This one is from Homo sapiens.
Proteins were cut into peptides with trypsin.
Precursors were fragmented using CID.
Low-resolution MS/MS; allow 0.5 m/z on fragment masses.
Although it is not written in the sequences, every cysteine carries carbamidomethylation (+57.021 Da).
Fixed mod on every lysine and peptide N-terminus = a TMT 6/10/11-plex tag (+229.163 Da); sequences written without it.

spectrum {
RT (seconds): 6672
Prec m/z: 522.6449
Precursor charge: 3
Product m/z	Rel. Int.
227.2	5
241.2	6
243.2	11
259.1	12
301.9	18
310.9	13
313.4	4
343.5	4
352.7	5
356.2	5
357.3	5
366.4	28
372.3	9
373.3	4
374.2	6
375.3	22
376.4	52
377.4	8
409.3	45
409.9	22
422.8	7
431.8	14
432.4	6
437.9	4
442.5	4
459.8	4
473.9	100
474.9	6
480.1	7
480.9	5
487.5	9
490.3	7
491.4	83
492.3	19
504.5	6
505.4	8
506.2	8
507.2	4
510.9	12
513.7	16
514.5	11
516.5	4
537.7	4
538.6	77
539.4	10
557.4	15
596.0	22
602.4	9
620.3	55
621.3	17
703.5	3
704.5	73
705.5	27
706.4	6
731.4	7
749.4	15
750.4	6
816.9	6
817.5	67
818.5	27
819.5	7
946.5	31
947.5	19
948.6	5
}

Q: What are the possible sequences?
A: ITLFLEEDK, probability 0.99

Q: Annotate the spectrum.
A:
- y(3)²⁺, 310.9
- b(4)²⁺, 352.7
- y(4)-H2O²⁺, 366.4
- y(4)²⁺, 375.3
- y(1), 376.4
- y(1)+i, 377.4
- b(5)²⁺, 409.3
- y(5)²⁺, 431.8
- b(6)²⁺, 473.9
- y(2), 491.4
- y(2)+i, 492.3
- y(6)²⁺, 505.4
- b(7)²⁺, 538.6
- b(3), 557.4
- b(8)²⁺, 596.0
- y(3)-H2O, 602.4
- y(3), 620.3
- y(3)+i, 621.3
- b(4), 704.5
- b(4)+i, 705.5
- y(4)-H2O, 731.4
- y(4), 749.4
- y(4)+i, 750.4
- b(5), 817.5
- b(5)+i, 818.5
- b(6), 946.5
- b(6)+i, 947.5

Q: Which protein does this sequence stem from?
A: Anillin (ANLN, Q9NQW6), residues 522 to 530.

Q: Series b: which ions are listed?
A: b3, b4, b5, b6, b7 and b8.

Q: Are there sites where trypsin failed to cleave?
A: No missed cleavages.

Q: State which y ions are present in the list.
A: y1, y2, y3, y4, y5 and y6.